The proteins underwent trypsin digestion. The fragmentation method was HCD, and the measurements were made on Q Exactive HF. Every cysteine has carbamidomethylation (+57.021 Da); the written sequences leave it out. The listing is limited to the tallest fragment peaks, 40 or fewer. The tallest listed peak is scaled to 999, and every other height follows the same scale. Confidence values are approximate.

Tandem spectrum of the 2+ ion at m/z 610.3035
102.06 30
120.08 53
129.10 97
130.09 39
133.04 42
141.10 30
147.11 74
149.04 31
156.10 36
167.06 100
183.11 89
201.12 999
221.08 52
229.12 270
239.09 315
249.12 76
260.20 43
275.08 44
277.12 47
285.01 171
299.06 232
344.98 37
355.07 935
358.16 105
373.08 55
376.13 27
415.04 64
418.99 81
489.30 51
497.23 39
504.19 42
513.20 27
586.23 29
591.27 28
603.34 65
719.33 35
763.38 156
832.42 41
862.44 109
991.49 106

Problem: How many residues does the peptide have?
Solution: Its length is 10 residues.

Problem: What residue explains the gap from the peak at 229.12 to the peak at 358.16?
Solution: The distance between the peaks is 129.04, which fits the residue mass of glutamate (E), 129.04.

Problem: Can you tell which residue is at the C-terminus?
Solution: Lysine, i.e. K.

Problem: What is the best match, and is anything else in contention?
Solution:
1. DIEVCNTQIK [0.99]

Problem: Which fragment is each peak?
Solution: {"a2": 201.12, "b2": 229.12, "y6": 763.38, "y7": 862.44, "y8": 991.49, "b3": 358.16, "y1-H2O": 129.10, "y1": 147.11, "y5": 603.34, "y4": 489.30, "internal CN": 275.08, "y2": 260.20, "Imm-C(cam)": 133.04, "internal CNTQ": 504.19, "y1-NH3": 130.09, "Imm-E": 102.06, "internal CNT": 376.13}

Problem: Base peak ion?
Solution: You are looking at a2 at m/z 201.12, which corresponds to the first 2 residues (DI), charge 1+, minus CO.